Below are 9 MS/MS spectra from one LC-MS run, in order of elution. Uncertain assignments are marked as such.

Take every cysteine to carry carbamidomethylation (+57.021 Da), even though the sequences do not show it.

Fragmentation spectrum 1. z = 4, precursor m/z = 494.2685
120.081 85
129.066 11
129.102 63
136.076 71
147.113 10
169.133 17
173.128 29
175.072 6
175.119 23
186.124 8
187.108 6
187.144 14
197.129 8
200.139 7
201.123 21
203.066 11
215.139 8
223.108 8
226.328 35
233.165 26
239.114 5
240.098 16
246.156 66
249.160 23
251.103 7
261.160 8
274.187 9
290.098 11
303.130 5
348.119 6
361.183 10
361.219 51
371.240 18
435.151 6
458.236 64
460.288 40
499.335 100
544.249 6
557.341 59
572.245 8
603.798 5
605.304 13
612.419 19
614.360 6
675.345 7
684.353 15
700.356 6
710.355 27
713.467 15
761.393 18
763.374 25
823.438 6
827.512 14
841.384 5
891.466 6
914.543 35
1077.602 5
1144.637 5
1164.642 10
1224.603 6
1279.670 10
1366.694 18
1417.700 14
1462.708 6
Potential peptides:
1. FLGKKEPVSTGESGPVSVR: 0.90
Chemical formula: C87H144N24O28
Matched peaks: F immonium = 120.08, y1+ = 175.12, a2+ = 233.17, b2+ = 261.16, y2+ = 274.19, y3+ = 361.22, y4+ = 460.29, y5+ = 557.34, y6+ = 614.36, b18-H2O++ = 891.47, b11+ = 1144.64
Apparently also in the isolation window: QQEGFKGTFPDAR (3+), giving y2+ = 246.16, y3+ = 361.18, y4+ = 458.24, y5+ = 605.30, y7+ = 763.37, y11+ = 1224.60

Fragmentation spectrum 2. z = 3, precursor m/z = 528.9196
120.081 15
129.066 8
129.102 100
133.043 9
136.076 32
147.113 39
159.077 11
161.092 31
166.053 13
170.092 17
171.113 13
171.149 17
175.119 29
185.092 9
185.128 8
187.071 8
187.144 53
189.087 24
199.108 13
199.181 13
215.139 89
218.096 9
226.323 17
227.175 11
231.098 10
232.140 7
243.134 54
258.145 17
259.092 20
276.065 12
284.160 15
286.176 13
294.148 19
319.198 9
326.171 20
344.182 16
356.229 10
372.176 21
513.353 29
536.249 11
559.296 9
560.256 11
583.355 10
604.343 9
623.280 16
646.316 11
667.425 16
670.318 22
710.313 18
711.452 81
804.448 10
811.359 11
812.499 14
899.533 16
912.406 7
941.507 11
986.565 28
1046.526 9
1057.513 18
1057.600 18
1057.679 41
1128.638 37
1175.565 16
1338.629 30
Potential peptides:
1. STIEEITTSSNQKM[Oxidation]: 0.90
Chemical formula: C63H109N17O28S
Matched peaks: a2+ = 161.09, y1+ = 166.05, b2+ = 189.09, b3-H2O+ = 284.16, y2+ = 294.15, y4+ = 536.25, b5+ = 560.26, y5+ = 623.28, y6-CH4SO+ = 646.32, y6+ = 710.31, y7+ = 811.36, y8+ = 912.41
Apparently also in the isolation window: IETIAASSTPTPIRK (3+), giving y1+ = 147.11, b2+ = 243.13, b3+ = 344.18, y4+ = 513.35, y6+ = 711.45, y7+ = 812.50, y8+ = 899.53, y9+ = 986.57, y10+ = 1057.60, y11+ = 1128.64

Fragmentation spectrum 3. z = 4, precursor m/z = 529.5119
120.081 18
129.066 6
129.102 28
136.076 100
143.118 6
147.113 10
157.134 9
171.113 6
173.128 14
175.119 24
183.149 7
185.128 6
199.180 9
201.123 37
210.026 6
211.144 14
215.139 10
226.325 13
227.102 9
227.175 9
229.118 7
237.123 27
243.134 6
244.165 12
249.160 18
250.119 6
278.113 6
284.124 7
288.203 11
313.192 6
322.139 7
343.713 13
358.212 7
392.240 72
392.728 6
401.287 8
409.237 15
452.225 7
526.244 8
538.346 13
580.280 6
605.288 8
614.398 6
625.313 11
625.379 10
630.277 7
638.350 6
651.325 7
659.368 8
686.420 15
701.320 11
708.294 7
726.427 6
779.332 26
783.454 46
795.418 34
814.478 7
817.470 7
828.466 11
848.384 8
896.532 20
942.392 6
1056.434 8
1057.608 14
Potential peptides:
1. AGSRYENYNYLGTSHLLR isolated at M+1: 0.90
Chemical formula: C93H140N28O29
Matched peaks: b2+ = 129.07, Y immonium = 136.08, y1+ = 175.12, y2+ = 288.20, y5++ = 313.19, y3+ = 401.29, y4+ = 538.35, y5+ = 625.38, y6+ = 726.43, y7+ = 783.45, b15-H2O++ = 848.38, y8+ = 896.53

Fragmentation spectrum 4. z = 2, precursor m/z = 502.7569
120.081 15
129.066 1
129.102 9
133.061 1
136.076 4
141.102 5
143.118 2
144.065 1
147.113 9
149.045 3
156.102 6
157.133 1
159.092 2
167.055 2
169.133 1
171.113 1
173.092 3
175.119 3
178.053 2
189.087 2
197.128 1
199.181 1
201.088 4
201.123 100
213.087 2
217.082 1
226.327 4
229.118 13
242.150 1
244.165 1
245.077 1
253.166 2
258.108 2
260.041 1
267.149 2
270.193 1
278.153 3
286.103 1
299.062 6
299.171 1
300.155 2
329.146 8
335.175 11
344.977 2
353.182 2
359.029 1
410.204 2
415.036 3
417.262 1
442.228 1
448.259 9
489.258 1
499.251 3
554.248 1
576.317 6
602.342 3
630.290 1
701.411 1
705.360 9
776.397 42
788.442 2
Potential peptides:
1. DIAEQLGMK: 0.99
Chemical formula: C42H73N11O15S
Matched peaks: y1-H2O+ = 129.10, int(LG-CO) = 143.12, y1+ = 147.11, int(LG) = 171.11, int(AE-CO) = 173.09, int(AE) = 201.09, a2+ = 201.12, b2+ = 229.12, int(QL) = 242.15, int(EQ) = 258.11, y2+ = 278.15, int(QLG) = 299.17, b3+ = 300.16, int(AEQ) = 329.15, y3+ = 335.18, y6++ = 353.18, int(IAEQ) = 442.23, y4+ = 448.26, y5+ = 576.32, y6+ = 705.36, y7+ = 776.40

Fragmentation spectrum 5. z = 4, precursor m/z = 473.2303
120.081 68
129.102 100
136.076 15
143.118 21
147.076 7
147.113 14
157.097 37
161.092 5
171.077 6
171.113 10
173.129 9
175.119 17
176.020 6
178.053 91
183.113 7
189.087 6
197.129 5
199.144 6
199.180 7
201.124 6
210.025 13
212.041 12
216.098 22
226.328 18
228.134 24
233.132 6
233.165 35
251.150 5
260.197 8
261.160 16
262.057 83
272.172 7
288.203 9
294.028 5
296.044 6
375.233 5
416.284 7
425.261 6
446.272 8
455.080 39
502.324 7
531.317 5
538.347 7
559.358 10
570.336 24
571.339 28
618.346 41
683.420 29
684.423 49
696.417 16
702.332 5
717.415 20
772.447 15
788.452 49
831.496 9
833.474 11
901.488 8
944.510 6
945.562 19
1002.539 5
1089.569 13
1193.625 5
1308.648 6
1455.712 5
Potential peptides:
1. SSM[Oxidation]LFDTMQHHLALSR: 0.85
Chemical formula: C80H128N24O25S2
Matched peaks: F immonium = 120.08, a2+ = 147.08, y1+ = 175.12, y3+ = 375.23, y4+ = 446.27, y5+ = 559.36, y6+ = 696.42, y7+ = 833.47, y8-NH3+ = 944.51, y10+ = 1193.63, y11+ = 1308.65, y12+ = 1455.71

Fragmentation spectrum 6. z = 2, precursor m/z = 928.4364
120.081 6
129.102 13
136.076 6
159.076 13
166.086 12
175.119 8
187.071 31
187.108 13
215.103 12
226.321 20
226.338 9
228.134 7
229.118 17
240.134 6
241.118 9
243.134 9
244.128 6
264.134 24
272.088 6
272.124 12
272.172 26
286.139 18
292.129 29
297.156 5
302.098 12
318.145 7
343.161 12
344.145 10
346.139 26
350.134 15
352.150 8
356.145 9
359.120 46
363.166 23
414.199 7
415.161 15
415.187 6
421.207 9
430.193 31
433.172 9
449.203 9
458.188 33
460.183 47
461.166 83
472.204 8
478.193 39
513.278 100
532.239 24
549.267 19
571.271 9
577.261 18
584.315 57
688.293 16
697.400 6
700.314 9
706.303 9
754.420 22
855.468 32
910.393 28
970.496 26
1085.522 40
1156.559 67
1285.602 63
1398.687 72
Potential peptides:
1. DADGVLEADDTGIAPGSPR: 0.99
Chemical formula: C76H122N22O32
Matched peaks: a2+ = 159.08, y1+ = 175.12, b2+ = 187.07, int(LE) = 243.13, int(DGV) = 272.12, y2+ = 272.17, b3+ = 302.10, int(ADGV) = 343.16, b4+ = 359.12, a5+ = 430.19, b5+ = 458.19, y5+ = 513.28, b6+ = 571.27, y6+ = 584.32, y7+ = 697.40, b7+ = 700.31, y8+ = 754.42, y9+ = 855.47, y10+ = 970.50, y11+ = 1085.52, y12+ = 1156.56, y13+ = 1285.60, y14+ = 1398.69

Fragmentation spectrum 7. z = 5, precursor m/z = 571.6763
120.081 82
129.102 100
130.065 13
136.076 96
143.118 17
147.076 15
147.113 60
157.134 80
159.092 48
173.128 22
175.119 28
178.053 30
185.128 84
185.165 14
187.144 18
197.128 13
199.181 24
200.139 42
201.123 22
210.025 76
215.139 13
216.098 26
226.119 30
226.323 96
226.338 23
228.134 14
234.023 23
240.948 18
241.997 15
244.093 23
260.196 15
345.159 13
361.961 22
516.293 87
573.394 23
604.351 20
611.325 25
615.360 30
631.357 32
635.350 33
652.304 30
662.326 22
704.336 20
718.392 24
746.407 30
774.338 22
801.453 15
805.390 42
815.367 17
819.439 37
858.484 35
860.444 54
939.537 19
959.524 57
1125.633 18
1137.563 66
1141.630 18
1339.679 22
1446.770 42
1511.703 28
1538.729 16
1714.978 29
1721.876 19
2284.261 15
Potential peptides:
1. SQKWDEMNILATYHPADKDYGLMK: 0.90
Chemical formula: C127H192N32O39S2
Matched peaks: y1-H2O+ = 129.10, Y immonium = 136.08, y1+ = 147.11, W immonium = 159.09, b2+ = 216.10, y5+ = 611.33, b6+ = 774.34, y14++ = 805.39, y10+ = 1137.56, y13+ = 1538.73

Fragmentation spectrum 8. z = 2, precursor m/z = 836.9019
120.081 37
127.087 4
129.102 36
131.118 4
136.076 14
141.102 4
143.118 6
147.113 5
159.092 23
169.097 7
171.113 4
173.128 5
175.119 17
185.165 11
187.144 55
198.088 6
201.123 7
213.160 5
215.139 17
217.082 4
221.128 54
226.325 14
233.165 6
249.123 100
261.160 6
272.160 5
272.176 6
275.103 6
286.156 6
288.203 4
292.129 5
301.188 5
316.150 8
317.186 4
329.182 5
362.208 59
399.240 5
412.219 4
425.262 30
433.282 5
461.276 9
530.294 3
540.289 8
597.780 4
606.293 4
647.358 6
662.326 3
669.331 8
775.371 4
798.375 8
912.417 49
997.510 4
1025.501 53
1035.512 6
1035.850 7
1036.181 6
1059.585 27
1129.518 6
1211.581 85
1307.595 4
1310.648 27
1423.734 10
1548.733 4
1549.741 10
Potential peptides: unidentified

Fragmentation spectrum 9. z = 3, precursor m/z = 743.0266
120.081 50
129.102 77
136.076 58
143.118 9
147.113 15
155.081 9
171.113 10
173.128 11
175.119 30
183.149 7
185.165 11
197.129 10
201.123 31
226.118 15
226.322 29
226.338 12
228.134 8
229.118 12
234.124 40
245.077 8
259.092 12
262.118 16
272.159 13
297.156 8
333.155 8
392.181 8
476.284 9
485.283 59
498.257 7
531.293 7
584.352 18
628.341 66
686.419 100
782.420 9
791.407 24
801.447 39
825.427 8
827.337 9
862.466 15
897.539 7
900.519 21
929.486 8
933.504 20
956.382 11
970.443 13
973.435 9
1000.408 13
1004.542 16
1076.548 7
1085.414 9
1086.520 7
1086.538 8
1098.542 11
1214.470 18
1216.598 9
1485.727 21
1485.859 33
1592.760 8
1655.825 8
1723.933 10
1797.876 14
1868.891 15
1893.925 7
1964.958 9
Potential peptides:
1. DGVYSTWETKNTTTASNPVR: 0.35
2. NFATSLYSMIKGDTSGDYKK isolated at M+1: 0.20
Another sequence also explains some of the peaks.
Matched peaks under the best match: Y immonium = 136.08, y1+ = 175.12, y4+ = 485.28, y9-NH3+ = 929.49

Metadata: The sample analysed here came from Rattus norvegicus. Sample conditions: strain: Brown Norway; material: visual cortex; treatment: orchiectomy. The protease used was trypsin. The instrument used was Orbitrap Exploris 480.